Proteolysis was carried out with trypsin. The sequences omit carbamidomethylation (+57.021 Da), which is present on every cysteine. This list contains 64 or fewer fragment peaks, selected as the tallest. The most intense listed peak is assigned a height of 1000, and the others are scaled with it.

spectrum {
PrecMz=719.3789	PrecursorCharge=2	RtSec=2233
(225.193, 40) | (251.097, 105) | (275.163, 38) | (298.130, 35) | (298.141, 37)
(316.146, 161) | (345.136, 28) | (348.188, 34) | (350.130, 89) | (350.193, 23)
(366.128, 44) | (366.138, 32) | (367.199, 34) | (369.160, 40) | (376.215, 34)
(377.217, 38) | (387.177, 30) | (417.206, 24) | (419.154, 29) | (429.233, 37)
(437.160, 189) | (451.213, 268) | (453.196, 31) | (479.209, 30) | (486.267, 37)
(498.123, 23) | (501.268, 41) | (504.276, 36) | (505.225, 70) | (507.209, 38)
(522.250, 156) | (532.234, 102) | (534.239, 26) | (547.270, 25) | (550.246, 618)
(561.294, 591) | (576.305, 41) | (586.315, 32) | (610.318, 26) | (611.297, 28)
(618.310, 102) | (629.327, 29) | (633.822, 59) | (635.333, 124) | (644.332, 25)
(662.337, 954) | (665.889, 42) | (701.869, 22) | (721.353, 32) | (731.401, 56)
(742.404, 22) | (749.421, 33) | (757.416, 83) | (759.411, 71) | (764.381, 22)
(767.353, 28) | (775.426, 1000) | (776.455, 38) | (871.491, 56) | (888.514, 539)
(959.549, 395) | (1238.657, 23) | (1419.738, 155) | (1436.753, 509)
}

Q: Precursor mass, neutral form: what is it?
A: By the relation M = (m/z − 1.00728) × 2, M is 1436.743 Da.

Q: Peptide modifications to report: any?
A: No, there is none to report.

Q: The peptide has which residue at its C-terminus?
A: Lysine, symbol K.

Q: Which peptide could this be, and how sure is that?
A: LSDYAILTGQTQK [confident, 99%]

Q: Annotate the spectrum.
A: 298.141 (b3-H2O), 316.146 (b3), 348.188 (int YAI), 350.130 (int DYA), 366.128 (int SDY), 376.215 (y3), 437.160 (int SDYA), 451.213 (a4), 479.209 (b4), 486.267 (y4-H2O), 504.276 (y4), 522.250 (a5), 532.234 (b5-H2O), 550.246 (b5), 561.294 (y5), 610.318 (y11-H2O²⁺), 644.332 (y6-H2O), 662.337 (y6), 757.416 (y7-H2O), 775.426 (y7), 871.491 (y8-NH3), 888.514 (y8), 959.549 (y9)

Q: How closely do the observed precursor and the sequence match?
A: The theoretical value, m/z 719.3828, yields a relative error of -5.5 ppm.

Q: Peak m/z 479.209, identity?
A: You are looking at b4 at m/z 479.209, which corresponds to the first 4 residues (LSDY), charge 1+.

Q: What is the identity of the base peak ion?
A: Ion y7 is the peak at m/z 775.426: the last 7 residues (LTGQTQK), charge 1+.

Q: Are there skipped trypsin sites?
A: None were missed.